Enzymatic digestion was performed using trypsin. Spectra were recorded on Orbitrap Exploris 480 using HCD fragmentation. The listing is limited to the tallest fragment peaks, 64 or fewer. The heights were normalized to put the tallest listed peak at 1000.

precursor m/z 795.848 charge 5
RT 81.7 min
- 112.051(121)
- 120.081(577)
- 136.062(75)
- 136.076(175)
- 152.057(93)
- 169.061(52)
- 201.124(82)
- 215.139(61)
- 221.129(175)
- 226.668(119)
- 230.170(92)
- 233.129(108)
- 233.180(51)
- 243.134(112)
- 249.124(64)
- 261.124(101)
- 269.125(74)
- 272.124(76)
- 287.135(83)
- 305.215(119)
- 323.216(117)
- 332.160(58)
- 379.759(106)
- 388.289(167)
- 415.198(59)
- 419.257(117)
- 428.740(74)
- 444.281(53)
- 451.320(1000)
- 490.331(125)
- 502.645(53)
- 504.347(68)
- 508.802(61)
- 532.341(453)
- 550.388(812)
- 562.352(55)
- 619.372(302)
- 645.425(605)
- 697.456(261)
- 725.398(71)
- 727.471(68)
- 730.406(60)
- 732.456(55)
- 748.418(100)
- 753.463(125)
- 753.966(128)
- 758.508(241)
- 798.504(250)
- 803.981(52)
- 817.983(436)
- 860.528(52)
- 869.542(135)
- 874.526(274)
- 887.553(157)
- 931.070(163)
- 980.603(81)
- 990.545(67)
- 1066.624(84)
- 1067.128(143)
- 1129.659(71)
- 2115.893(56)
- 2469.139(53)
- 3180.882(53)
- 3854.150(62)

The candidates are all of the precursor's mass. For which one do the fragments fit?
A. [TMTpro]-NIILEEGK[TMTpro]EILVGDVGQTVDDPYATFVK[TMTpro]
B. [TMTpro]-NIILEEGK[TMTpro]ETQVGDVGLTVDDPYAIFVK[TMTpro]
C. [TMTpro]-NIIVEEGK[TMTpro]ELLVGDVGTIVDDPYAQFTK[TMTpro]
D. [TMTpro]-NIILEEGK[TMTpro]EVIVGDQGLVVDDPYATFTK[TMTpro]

Answer: A
In terms of matched b and y ions, the counts are 17 for A, 10 for B, 4 for C and 8 for D.

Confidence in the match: 99%
Annotation:
- 451.320: y1
- 550.388: y2
- 697.456: y3
- 798.504: y4
- 869.542: y5
- 1129.659: y7
- 419.257: b1
- 532.341: b2
- 645.425: b3
- 758.508: b4
- 887.553: b5
- 753.463: b8 2+
- 817.983: b9 2+
- 874.526: b10 2+
- 931.070: b11 2+
- 980.603: b12 2+
- 1066.624: b14 2+
- 504.347: a2
- 201.124: int. TV
- 215.139: int. LE-CO
- 221.129: int. TF-CO
- 233.129: int. PY-CO
- 243.134: int. LE
- 249.124: int. TF
- 261.124: int. PY
- 269.125: int. GQT-H2O
- 272.124: int. VGD
- 287.135: int. GQT
- 332.160: int. PYA
- 490.331: int. GK[TMTpro]
- 562.352: int. K[TMTpro]E
- 619.372: int. EGK[TMTpro]
- 732.456: int. GK[TMTpro]EI
- 748.418: int. EEGK[TMTpro]
- 120.081: Imm-F
- 136.076: Imm-Y
- 305.215: intact tag
- 753.966: b8 2+ M+1
- 1067.128: b14 2+ M+1